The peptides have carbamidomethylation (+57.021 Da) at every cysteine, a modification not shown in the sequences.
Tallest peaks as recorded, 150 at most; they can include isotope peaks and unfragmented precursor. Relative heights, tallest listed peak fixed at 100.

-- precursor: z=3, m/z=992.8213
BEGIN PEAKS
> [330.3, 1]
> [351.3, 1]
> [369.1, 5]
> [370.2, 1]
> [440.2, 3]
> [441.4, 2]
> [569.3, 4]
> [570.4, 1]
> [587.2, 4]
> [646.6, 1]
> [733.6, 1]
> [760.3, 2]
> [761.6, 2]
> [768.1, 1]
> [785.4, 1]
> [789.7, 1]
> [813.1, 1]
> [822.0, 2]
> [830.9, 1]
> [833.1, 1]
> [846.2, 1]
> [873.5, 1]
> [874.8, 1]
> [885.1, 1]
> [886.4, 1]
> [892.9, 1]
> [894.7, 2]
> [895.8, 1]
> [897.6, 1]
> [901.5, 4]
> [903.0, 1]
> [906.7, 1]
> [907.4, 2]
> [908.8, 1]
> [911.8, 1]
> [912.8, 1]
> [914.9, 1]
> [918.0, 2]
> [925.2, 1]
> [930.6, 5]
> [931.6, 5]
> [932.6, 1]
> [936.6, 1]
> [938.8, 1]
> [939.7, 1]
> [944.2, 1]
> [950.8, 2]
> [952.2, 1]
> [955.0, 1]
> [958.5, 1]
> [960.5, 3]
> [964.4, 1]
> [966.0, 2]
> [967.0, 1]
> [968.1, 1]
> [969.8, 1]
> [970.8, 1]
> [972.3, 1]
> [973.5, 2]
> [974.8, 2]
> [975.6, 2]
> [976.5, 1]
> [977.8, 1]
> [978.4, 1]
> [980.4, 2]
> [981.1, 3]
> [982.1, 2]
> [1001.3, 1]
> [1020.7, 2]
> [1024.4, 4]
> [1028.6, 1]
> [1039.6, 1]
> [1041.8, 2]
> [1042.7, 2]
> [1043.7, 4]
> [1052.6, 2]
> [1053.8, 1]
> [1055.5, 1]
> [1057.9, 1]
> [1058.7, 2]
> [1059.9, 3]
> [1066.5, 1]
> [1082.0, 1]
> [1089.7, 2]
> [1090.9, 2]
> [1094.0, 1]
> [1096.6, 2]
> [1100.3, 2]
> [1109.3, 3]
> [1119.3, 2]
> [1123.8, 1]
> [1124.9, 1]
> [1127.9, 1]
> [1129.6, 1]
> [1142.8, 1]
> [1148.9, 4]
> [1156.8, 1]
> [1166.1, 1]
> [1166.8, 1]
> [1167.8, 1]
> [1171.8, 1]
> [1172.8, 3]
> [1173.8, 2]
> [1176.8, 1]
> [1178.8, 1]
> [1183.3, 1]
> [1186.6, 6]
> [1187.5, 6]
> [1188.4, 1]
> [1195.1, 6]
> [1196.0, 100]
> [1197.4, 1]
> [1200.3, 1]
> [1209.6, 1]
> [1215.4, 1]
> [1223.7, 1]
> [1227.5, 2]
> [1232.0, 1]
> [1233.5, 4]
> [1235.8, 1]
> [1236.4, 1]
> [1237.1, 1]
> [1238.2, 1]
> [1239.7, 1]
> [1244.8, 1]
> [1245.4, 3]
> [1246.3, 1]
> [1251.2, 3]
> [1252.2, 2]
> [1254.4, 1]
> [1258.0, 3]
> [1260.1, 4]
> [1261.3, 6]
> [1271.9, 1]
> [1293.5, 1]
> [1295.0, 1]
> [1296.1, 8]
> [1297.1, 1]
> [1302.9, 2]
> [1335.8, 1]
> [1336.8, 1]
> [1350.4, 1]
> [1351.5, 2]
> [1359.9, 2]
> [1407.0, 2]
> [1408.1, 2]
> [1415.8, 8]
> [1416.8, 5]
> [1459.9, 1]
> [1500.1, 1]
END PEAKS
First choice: EEQAEPDGTEVADKAAYLQ[+0.9840]GLNSADLLK 0.55; alternatively EEQAEPDGTEVADKAAYLQGLN[+0.9840]SADLLK 0.05
Precursor neutral mass: 2975.442 Da
Annotation for the first candidate:
y9: 930.6
y11: 1172.8
y21++: 1089.7
y23++: 1196.0
y24++: 1260.1
y26++: 1359.9
b21++: 1109.3
b24++: 1245.4
b27++: 1415.8
y24-H2O++: 1251.2
b3-H2O: 369.1
b4-H2O: 440.2
b5-H2O: 569.3
b20-H2O++: 1043.7
b3-H2O isotope: 370.2
b5-H2O isotope: 570.4
y11 isotope: 1173.8

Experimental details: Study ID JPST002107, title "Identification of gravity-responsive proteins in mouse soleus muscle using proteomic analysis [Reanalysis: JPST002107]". The material is from Mus musculus. enzyme=trypsin. Tandem mass spectra were obtained on LTQ Orbitrap Elite by means of CID fragmentation. Fragment masses are of low resolution, good to about 0.5 m/z.